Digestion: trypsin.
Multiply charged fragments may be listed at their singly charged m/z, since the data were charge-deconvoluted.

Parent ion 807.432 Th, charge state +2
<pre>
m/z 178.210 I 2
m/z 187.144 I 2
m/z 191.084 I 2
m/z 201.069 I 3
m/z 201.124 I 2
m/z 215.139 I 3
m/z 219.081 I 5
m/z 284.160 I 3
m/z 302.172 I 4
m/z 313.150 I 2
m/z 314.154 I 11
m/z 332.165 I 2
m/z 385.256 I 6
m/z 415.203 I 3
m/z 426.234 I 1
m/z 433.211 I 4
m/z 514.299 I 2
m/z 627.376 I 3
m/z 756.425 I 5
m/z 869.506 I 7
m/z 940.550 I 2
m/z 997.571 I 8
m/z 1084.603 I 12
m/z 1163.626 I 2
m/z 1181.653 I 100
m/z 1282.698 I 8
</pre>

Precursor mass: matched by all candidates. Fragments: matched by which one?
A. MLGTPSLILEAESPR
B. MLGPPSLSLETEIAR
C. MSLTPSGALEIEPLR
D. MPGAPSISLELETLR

Answer: C

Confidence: probable
Fragment ions: 385.256 [y3 +PLR]; 514.299 [y4 +E]; 627.376 [y5 +I]; 756.425 [y6 +E]; 869.506 [y7 +L]; 940.550 [y8 +A]; 997.571 [y9 +G]; 1084.603 [y10 +S]; 1181.653 [y11 +P]; 1282.698 [y12 +T]; 219.081 [b2 +MS]; 332.165 [b3 +L]; 433.211 [b4 +T]; 1163.626 [y11-H2O]; 201.069 [b2-H2O]; 314.154 [b3-H2O]; 415.203 [b4-H2O]; 191.084 [a2]; 187.144 [internal LT-CO]; 201.124 [internal SL]; 215.139 [internal LT]; 284.160 [internal SLT-H2O]; 302.172 [internal SLT]; 313.150 [internal PSGA]; 426.234 [internal PSGAL]